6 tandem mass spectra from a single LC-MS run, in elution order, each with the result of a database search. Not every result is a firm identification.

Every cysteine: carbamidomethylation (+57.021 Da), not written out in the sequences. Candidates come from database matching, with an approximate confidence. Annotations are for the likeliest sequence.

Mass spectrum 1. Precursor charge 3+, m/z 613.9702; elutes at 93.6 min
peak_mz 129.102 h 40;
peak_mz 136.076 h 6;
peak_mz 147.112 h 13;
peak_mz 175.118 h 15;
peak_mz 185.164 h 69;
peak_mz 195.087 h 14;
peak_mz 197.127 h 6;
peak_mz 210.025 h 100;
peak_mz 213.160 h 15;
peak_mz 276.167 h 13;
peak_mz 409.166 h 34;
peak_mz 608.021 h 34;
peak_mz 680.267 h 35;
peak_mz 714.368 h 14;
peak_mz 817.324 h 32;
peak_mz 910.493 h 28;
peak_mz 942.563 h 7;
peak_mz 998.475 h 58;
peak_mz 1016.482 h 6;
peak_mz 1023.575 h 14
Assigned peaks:
175.118  y1
276.167  y2
409.166  y6++
680.267  y5
714.368  b6
817.324  y6
910.493  b8
1023.575  b9
Peptide candidates:
1) DRLLESPVIHCDETR (0.90)
Order not shown by the fragments: D1-S6, P7-V8, C11-E13

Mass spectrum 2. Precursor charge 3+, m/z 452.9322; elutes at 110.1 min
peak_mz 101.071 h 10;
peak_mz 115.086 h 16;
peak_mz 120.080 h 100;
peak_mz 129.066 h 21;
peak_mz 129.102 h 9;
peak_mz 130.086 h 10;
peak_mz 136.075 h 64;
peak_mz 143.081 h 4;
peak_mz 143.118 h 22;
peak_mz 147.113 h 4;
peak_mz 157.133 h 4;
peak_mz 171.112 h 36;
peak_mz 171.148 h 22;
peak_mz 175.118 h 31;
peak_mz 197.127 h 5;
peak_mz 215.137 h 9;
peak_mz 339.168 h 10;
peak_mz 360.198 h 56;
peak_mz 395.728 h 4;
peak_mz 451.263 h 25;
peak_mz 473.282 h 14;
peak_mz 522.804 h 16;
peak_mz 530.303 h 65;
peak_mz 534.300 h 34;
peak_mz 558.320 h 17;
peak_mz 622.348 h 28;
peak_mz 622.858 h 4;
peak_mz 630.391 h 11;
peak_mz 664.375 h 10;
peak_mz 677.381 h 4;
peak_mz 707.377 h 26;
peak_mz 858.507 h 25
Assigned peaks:
129.102  y1-H2O
130.086  y1-NH3
143.118  a2
147.113  y1
171.112  b2
522.804  y10++
558.320  y11++
622.348  y13++
630.391  y6
858.507  y8
Peptide candidates:
1) LGAASVDLGKLANK (0.99)
Order not shown by the fragments: S5-V6, D7-L8, G9-N13

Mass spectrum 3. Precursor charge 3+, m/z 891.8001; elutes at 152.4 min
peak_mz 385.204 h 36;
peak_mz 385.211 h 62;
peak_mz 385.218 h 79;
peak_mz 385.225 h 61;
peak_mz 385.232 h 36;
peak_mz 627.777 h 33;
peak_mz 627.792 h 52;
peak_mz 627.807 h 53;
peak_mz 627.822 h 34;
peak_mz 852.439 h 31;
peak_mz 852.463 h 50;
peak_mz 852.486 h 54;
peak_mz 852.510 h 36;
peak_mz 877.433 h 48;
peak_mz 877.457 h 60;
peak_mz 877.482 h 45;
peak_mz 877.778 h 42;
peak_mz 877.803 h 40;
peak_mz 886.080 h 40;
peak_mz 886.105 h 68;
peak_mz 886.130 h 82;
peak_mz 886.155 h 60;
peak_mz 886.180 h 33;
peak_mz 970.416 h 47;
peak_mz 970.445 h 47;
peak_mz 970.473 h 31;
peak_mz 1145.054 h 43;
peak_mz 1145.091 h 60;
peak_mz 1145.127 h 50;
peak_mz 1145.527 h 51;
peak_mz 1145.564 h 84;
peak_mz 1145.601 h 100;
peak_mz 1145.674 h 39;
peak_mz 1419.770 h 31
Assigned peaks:
385.218  b3
627.807  b10++
852.486  y14++
886.130  precursor-NH3+++
970.445  b8
1145.091  y19++
Peptide candidates:
1) RLDACPQEQRPYLVLQYATPVR (0.60)

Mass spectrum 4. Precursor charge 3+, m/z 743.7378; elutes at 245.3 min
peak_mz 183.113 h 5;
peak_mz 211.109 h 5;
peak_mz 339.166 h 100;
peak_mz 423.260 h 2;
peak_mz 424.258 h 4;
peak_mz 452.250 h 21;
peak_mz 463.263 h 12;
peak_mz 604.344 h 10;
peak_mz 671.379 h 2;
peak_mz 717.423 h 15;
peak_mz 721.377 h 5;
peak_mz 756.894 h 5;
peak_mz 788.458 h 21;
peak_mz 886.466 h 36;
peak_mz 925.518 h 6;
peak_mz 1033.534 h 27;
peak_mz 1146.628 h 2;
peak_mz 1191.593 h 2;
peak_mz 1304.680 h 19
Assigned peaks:
463.263  y9++
604.344  y6
717.423  y7
721.377  b13++
756.894  b14++
788.458  y8
886.466  b8-H2O
925.518  y9
1191.593  b11
1304.680  b12
Peptide candidates:
1) SSIREFLASEALHALGIATSR (0.90)
Order not shown by the fragments: S1-A11, G16-R21

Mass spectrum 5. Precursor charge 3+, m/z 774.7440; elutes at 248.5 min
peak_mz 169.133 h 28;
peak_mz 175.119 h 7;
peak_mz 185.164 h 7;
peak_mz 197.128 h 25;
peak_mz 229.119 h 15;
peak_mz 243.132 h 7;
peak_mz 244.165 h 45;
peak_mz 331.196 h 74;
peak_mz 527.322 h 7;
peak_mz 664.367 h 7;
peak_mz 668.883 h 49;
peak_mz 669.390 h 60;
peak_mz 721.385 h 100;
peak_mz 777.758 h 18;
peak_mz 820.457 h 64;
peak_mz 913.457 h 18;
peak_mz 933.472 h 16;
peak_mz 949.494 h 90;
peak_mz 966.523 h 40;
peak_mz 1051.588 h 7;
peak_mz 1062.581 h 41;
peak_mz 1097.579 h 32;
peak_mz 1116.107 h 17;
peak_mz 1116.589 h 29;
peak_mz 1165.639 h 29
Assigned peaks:
185.164  a2
229.119  internal-DL
243.132  internal-IE
244.165  y2
331.196  y3
664.367  y6
721.385  y7
820.457  y8
913.457  b9
949.494  y9
1062.581  y10
1097.579  b11
Peptide candidates:
1) LVNDLTEAGLAYIEVGSFVSPK (0.90)
Order not shown by the fragments: L1-G9, L10-A11, S17-V19, P21-K22

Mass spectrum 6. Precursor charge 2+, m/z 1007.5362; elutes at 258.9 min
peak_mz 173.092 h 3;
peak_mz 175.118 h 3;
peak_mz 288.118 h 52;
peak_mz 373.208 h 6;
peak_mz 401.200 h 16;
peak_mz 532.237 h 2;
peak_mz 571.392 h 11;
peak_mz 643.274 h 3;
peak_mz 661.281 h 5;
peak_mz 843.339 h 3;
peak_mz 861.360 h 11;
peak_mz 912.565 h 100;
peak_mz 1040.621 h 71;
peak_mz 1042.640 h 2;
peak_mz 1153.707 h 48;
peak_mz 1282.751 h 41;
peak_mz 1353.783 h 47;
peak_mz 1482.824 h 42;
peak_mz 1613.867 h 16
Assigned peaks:
173.092  b2
175.118  y1
288.118  b3
373.208  a4
401.200  b4
532.237  b5
571.392  y5
643.274  b6-H2O
661.281  b6
861.360  b8
912.565  y8
1040.621  y9
1153.707  y10
1282.751  y11
1353.783  y12
1482.824  y13
1613.867  y14
Peptide candidates:
1) TADLMEAEIQPLMGLLIR (0.99)
Order not shown by the fragments: T1-A2, P11-M13, G14-I17

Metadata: Sample from Pseudomonas putida KT2440. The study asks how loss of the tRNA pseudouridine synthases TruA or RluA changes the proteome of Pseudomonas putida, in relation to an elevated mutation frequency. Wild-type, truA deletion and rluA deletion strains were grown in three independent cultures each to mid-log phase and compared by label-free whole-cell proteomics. For digestion, trypsin was used. The instrument was LTQ Orbitrap XL.